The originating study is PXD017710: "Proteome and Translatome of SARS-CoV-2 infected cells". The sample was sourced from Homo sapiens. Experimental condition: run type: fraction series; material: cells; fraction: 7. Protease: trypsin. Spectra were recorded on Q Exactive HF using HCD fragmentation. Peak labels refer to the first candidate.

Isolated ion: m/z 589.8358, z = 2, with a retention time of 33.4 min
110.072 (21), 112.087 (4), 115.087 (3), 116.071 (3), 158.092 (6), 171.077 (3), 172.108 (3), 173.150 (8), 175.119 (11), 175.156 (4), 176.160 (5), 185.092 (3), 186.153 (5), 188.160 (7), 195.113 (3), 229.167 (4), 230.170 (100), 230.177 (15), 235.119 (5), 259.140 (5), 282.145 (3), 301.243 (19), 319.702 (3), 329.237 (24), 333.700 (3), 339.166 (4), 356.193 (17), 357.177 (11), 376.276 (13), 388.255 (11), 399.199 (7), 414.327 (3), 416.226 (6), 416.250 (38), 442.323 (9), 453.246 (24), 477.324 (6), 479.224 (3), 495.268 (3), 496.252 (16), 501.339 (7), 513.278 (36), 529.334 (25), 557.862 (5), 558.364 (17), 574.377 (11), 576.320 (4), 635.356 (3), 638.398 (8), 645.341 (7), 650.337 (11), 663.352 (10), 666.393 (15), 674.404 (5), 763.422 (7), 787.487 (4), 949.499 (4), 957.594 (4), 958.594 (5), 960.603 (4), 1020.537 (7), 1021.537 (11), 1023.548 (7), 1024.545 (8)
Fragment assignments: 175.119: y1 +R, 416.226: y4 +PSG, 513.278: y5 +P, 650.337: y6 +H, 763.422: y7 +I, 416.250: b1 +(tmt)-W, 529.334: b2 +I, 666.393: b3 +H, 158.092: y1-NH3, 399.199: y4-NH3, 495.268: y5-H2O, 496.252: y5-NH3, 388.255: a1, 501.339: a2, 638.398: a3, 282.145: internal PPS, 339.166: internal PPSG, 110.072: imm H, 112.087: imm R-NH3, 230.170: cleaved tag
Proposed peptides:
1. (tmt)-WIHPPSGR	99%
Modifications: a TMT 6/10/11-plex tag on the N-terminus | Formula: C52[13C]4H84N15[15N]O12 | Monoisotopic mass: 1177.6559 Da | Precursor mass error: +1.0 ppm | Matched intensity: 51% | Bond coverage: 5 of 7 | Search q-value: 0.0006 | Protein: Adenylate kinase 4, mitochondrial (AK4, P27144) | Position in protein: 127-134 | Taxon: Homo sapiens | Observed mass: 1177.657 Da | Residues the ladder does not order: P5-G7